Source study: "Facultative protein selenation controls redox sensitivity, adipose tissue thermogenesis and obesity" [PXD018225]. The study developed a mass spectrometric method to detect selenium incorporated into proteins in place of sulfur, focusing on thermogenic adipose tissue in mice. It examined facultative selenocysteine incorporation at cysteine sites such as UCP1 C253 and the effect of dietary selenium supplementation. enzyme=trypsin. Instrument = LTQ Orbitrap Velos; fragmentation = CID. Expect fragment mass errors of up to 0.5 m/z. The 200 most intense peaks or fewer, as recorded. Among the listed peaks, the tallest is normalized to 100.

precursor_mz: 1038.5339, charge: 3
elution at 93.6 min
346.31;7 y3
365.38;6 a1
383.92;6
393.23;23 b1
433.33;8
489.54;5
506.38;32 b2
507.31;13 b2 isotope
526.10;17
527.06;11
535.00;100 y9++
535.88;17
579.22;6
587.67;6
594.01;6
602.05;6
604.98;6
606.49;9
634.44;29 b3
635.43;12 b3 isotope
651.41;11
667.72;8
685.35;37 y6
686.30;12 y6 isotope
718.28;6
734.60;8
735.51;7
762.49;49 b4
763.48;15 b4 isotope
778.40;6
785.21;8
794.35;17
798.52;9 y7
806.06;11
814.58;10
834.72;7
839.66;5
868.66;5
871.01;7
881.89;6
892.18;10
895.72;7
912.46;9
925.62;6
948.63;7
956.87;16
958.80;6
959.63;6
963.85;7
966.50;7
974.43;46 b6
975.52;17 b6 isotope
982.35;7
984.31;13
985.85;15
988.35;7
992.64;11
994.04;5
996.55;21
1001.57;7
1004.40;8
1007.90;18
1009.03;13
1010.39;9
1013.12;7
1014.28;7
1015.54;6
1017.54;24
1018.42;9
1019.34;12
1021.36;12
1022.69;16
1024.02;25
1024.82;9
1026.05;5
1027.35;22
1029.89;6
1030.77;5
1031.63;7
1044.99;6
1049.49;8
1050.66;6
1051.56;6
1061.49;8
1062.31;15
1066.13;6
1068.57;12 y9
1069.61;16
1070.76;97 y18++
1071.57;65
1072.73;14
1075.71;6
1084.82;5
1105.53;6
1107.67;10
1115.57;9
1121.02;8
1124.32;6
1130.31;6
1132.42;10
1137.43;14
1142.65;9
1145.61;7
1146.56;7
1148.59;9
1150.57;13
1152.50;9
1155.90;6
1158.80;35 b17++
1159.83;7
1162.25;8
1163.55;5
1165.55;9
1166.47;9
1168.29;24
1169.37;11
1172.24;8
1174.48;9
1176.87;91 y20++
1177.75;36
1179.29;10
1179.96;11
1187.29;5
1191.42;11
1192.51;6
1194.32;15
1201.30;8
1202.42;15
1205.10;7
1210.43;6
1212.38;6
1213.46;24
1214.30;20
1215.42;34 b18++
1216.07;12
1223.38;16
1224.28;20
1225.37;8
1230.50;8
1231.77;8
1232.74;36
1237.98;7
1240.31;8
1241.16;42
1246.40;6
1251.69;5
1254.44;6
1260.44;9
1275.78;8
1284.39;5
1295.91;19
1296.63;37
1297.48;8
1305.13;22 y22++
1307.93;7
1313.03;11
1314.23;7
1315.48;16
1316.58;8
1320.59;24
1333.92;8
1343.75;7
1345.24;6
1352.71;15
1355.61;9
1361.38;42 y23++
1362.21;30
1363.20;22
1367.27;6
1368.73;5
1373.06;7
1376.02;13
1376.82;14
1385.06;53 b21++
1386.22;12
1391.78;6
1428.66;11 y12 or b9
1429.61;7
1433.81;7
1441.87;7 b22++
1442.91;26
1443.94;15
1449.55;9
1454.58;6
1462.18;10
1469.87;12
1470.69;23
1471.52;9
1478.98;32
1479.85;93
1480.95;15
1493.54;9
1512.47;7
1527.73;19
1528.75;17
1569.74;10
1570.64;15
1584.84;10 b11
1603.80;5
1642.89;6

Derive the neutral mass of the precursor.
3112.580 Da, where the mass equals 3 times (m/z − 1.00728).

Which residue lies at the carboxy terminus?
Arginine (R).

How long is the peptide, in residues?
It contains 24 residues.

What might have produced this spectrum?
[TMT6plex]-YLQQPDC[Nethylmaleimide]LLVGTNMDNRLPLENGR (near certain, 99%)

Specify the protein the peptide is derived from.
Glycerol-3-phosphate phosphatase (Pgp, Q8CHP8), residues 187 to 210.

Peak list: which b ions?
b1, b2, b3, b4, b6, b11, b17, b18, b21 and b22.

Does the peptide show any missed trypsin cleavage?
1 missed, following R17.